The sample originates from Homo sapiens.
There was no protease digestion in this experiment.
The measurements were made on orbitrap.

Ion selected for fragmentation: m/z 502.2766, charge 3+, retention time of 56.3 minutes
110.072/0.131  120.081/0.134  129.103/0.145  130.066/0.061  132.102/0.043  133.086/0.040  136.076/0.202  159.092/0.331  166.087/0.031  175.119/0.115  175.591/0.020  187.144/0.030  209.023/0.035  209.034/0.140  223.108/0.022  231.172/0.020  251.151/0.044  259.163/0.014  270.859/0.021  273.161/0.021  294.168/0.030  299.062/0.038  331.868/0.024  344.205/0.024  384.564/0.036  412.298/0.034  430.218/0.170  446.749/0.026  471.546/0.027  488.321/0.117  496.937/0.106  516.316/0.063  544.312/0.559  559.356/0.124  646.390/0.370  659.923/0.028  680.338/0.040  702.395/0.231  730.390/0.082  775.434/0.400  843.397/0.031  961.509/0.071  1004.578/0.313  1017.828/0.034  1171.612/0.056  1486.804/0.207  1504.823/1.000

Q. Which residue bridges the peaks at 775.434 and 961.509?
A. With a residue mass of 186.079, tryptophan (W) matches the gap of 186.075.

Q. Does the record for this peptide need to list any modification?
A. No reportable modification.

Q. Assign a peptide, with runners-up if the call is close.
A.
1. HRIHWESASLLR (confidence 0.99)

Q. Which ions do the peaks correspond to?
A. 110.072 [H immonium] | 159.092 [W immonium] | 175.119 [y1] | 251.151 [IH internal] | 294.168 [b2] | 430.218 [b6++] | 488.321 [y4] | 516.316 [a4] | 544.312 [b4] | 559.356 [y5] | 646.390 [y6] | 702.395 [a5] | 730.390 [b5] | 775.434 [y7] | 961.509 [y8] | 1504.823 [parent]

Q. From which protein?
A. Complement C3 (C3, P01024), residues 1309 to 1320.

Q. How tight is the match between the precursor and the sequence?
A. The theoretical value, m/z 502.2759, yields a relative error of +1.4 ppm.